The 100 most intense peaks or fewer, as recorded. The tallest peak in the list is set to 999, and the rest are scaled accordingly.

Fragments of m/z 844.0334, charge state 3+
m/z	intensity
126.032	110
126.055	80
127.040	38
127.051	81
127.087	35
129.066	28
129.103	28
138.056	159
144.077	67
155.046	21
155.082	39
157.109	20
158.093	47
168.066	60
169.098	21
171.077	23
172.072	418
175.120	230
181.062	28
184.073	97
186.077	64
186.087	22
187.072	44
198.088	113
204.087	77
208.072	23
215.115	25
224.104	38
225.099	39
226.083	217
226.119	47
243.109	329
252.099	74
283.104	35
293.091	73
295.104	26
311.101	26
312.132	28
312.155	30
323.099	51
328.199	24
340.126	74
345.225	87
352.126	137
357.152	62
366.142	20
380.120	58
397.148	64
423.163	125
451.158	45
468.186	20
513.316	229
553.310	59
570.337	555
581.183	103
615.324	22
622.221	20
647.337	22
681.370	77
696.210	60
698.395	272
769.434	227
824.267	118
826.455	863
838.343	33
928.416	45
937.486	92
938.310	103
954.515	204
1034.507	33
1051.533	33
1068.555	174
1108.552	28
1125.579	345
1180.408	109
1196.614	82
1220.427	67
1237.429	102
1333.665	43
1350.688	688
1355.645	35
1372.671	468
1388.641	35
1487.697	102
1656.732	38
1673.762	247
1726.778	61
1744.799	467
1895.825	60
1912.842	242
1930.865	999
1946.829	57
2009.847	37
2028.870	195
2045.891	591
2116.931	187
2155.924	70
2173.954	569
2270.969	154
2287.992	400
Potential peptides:
#1 NGANGADGEAGEDGPAGNQGAQGPAGLR plus a sodium ion in place of a proton (+21.982 Da), site not determined, probability 0.90
Neutral mass: 2529.078 Da
Fragment assignments:
- GP-CO internal, 127.087
- GA internal, 129.066
- a2, 144.077
- b2-NH3, 155.046
- GP internal, 155.082
- y1-H2O, 157.109
- y1-NH3, 158.093
- PA internal, 169.098
- b2, 172.072
- y1, 175.120
- AN internal, 186.087
- AD internal, 187.072
- a3, 215.115
- b3-H2O, 225.099
- b3-NH3, 226.083
- GPA internal, 226.119
- b3, 243.109
- y3-NH3, 328.199
- b4-NH3, 340.126
- y3, 345.225
- b4, 357.152
- b5-NH3, 397.148
- b6-NH3, 468.186
- y5, 513.316
- y6-NH3, 553.310
- y6, 570.337
- y14++, 647.337
- y7-NH3, 681.370
- y7, 698.395
- y8, 769.434
- y9, 826.455
- y20-H2O++, 928.416
- y10-NH3, 937.486
- y10, 954.515
- y11-NH3, 1051.533
- y11, 1068.555
- y12-NH3, 1108.552
- y12, 1125.579
- b13, 1180.408
- y13, 1196.614
- b14, 1237.429
- y15-NH3, 1333.665
- y15, 1350.688
- y16, 1487.697
- y18-NH3, 1656.732
- y18, 1673.762
- y19-H2O, 1726.778
- y19, 1744.799
- y21-H2O, 1912.842
- y21, 1930.865
- y22-NH3, 2028.870
- y22, 2045.891
- y23, 2116.931
- y24-H2O, 2155.924
- y24, 2173.954
- y25-NH3, 2270.969
- y25, 2287.992

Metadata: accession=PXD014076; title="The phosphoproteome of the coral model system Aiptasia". Material from Exaiptasia diaphana was analysed. Sample details: material: whole anemones; extract: TiO2 phosphopeptide enrichment after high pH fractionation. Digestion: trypsin. Fragment m/z values are singly charged equivalents where a charge could be assigned, and as recorded otherwise.